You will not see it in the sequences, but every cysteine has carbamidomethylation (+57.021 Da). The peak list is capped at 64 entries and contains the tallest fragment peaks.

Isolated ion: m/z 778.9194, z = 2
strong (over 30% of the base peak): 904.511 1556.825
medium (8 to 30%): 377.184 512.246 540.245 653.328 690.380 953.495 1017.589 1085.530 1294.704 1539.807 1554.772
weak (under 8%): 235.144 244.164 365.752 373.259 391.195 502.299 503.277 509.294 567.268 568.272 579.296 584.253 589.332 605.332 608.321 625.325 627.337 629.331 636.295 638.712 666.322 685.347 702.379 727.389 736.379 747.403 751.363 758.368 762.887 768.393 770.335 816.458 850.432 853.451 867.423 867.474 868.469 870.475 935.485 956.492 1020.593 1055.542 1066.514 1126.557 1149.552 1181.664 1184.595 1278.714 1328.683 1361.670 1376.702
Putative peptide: YVNYIK[+86.0368]TSEVVR [very likely]
Mods: hydroxyisobutyrylation on K6 | Monoisotopic mass: 1555.8246 Da | Intensity explained: 64% | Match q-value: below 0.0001 | Protein's organism: Mus musculus | Neutral mass: 1555.824 Da
Assignments:
m/z 235.144: a2
m/z 373.259: y3
m/z 377.184: b3
m/z 391.195: int NYI
m/z 502.299: y4
m/z 509.294: y8(2+)
m/z 540.245: b4
m/z 589.332: y5
m/z 605.332: int NYIK[+86.0368]
m/z 636.295: b5-17
m/z 653.328: b5
m/z 690.380: y6
m/z 850.432: b6-17
m/z 867.474: b6
m/z 904.511: y7
m/z 1017.589: y8
m/z 1055.542: b8
m/z 1184.595: b9
m/z 1294.704: y10
m/z 1556.825: precursor

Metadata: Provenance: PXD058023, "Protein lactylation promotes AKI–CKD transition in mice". The sample originates from Mus musculus. Sample conditions: material: kidney. The digest was prepared with trypsin. What were the spectra measured on? timsTOF Pro. Processing: isotope clusters collapsed and converted to charge 1; other peaks left as measured.